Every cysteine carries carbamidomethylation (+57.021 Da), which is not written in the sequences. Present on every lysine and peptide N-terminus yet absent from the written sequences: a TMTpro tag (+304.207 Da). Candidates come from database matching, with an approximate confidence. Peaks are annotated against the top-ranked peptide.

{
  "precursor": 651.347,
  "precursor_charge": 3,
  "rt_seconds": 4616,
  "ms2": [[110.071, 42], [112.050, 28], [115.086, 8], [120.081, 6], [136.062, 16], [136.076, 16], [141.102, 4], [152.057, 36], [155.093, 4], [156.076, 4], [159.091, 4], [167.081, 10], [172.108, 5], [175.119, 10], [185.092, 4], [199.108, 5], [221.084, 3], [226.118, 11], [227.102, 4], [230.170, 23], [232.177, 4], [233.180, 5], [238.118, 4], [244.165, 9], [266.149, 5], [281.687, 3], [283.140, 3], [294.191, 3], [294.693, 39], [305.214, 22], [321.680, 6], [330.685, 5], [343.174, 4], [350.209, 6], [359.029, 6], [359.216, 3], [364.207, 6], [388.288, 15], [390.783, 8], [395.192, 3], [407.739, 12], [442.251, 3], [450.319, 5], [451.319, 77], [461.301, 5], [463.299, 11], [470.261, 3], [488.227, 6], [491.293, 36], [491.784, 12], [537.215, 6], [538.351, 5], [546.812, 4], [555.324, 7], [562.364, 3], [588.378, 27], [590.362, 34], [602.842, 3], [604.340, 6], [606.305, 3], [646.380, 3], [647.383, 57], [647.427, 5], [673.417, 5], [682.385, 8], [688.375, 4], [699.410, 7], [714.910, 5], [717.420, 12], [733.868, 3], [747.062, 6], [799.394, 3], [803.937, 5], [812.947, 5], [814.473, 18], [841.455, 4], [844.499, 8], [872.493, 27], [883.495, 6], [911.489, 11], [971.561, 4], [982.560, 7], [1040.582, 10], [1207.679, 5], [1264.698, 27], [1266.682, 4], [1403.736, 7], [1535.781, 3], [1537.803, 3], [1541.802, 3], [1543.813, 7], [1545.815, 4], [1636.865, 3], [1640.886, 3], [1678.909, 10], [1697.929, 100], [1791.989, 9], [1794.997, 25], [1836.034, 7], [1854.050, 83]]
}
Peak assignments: y1 +K (451.32); y2 +H (588.38); y2 2+ (294.69); y3 +E (717.42); y3 2+ (359.22); y4 +P (814.47); y4 2+ (407.74); b1 +W (491.29); b2 +V (590.36); b3 +G (647.38); b5 +PQ (872.49); b6 +V (971.56); y3-H2O (699.41); y3-H2O 2+ (350.21); y5-H3PO4 (883.50); y5-H3PO4 2+ (442.25); y6-H3PO4 (982.56); y6-H3PO4 2+ (491.78); y8-H3PO4 (1207.68); y8-H3PO4 2+ (604.34); y9-H3PO4 (1264.70); y10-H3PO4 2+ (682.39); b7-H3PO4 (1040.58); b9-H3PO4 (1266.68); b10-H3PO4 (1403.74); a1 (463.30); a2 (562.36); a5 (844.50); internal PE-CO (199.11); internal PQ (226.12); internal PE (227.10); internal GPQ (283.14); Imm-H (110.07); Imm-W (159.09); whole tag (305.21)
Possible identities:
* WVGPQVS[Phospho]PEHK - 99%
Modifications: phosphorylation on S7
Elemental formula: C74[13C]14H137N18[15N]4O25P
Calculated monoisotopic mass: 1951.0214 Da
Intensity explained: 47%
Bonds covered: 9 of 10
Protein match: Serine/arginine repetitive matrix 2 (Srrm2, A0A8I6A2Y2)
Location: 1265-1275
Order taken from the database: P4-Q5

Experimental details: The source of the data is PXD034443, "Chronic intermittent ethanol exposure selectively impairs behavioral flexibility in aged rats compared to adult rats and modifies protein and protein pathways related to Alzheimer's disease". Organism: Rattus norvegicus. Conditions of this sample: material: hippocampus; time: young adult (8 weeks old at start); extract: phosphopeptide enrichment; tmt mix: ethanol gavage and water gavage rats; fraction: 10. Enzyme: trypsin. Instrument for these spectra: Q Exactive HF.